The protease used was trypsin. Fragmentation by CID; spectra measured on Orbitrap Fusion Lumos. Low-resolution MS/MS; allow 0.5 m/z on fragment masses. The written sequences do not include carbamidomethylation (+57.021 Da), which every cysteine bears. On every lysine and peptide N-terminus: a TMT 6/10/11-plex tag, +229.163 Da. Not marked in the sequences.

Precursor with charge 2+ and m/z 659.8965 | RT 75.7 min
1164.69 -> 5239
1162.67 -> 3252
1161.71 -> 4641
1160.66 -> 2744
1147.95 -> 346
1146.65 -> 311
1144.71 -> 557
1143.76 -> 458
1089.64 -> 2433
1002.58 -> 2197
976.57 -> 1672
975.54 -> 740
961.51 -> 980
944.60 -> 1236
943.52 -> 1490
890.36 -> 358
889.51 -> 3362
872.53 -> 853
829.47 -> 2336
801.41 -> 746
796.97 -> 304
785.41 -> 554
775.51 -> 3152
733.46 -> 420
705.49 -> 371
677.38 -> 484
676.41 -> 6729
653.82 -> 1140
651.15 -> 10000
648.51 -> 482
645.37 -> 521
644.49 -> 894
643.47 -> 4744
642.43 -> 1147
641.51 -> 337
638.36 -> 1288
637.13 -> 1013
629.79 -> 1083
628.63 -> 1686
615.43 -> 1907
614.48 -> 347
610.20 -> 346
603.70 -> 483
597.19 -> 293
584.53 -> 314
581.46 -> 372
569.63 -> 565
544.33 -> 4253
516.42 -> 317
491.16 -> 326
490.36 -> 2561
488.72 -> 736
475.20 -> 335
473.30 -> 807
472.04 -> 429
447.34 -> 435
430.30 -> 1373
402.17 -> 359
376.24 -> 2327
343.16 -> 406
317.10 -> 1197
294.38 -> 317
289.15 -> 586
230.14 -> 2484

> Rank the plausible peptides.
SLNVWNK
Posterior probability: 99%

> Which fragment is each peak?
y1 (376.24) | y2 (490.36) | y3 (676.41) | y4 (775.51) | y5 (889.51) | y6 (1002.58) | b1 (317.10) | b2 (430.30) | b3 (544.33) | b4 (643.47) | b5 (829.47) | b6 (943.52) | y2-NH3 (473.30) | y5-NH3 (872.53) | a1 (289.15) | a3 (516.42) | a4 (615.43) | precursor-H2O^2 (651.15) | b4 iso1 (644.49) | y3 iso1 (677.38) | y5 iso1 (890.36)

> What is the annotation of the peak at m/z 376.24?
m/z 376.24 corresponds to y1, i.e. the last residue (K), charge 1+.

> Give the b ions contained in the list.
b1, b2, b3, b4, b5 and b6.

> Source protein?
Mitochondrial protein C2orf69 (C2orf69, Q8N8R5), residues 206 to 212.